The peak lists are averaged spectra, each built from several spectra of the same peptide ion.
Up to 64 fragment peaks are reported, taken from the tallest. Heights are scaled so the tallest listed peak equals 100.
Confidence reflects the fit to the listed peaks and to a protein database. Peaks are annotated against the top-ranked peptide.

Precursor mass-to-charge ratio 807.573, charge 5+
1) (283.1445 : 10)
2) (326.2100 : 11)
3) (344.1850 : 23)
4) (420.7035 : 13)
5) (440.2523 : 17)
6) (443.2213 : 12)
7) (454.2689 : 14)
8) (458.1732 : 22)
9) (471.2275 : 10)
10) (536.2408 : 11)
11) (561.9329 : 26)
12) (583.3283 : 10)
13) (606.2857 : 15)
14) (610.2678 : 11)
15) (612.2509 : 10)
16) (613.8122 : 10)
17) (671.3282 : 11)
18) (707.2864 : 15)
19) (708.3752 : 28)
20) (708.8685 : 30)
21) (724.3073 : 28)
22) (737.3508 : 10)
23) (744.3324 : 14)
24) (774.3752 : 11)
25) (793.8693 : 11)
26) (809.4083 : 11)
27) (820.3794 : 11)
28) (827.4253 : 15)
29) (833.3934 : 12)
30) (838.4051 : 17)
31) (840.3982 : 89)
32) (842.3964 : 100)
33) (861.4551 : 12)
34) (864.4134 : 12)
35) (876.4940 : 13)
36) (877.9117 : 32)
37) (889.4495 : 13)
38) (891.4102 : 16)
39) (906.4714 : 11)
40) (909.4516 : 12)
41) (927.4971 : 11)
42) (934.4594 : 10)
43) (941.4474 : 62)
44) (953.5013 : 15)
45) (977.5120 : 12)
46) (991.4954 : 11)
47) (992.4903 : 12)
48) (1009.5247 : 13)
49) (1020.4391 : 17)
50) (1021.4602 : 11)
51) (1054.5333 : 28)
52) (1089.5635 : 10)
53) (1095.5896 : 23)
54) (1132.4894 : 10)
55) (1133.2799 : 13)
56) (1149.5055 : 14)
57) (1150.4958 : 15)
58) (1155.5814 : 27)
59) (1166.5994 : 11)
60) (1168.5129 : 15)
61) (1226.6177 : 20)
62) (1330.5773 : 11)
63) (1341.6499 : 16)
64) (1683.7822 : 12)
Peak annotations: 443.2213 y3 +MHR | 606.2857 y4 +Y | 840.3982 y6 +PH | 420.7035 y6++ | 941.4474 y7 +T | 471.2275 y7++ | 1054.5333 y8 +I | 1155.5814 y9 +T | 1226.6177 y10 +A | 613.8122 y10++ | 1341.6499 y11 +D | 671.3282 y11++ | 793.8693 y13++ +NM | 1683.7822 y14 +P | 842.3964 y14++ | 561.9329 y14+++ | 877.9117 y15++ +A | 934.4594 y16++ +I | 864.4134 y21+++ | 744.3324 b6 | 1020.4391 b8 +FE | 1330.5773 b10 +FY | 833.3934 y14-H2O++ | 1149.5055 b9-H2O | 283.1445 int(APN) | 458.1732 int(PNMD) | 610.2678 int(PYYW) | 724.3073 int(PYYWN) | 1150.4958 b9-H2O M+1
Proposed peptides:
1. YTTTNYFEFYLPYYWNIAPNMDATITPHYMHR [99%]
Modified residues: none; Chemical formula: C191H257N43O51S2; Calculated mass: 4032.8280 Da; Intensity explained: 58%; Organism: Escherichia coli; Stretches of unproven order: Y1-Y6, F7-E8, F9-Y10, P12-N16, N20-M21, P27-H28, M30-R32

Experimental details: Material from Escherichia coli was analysed. Method used for fragmentation: HCD.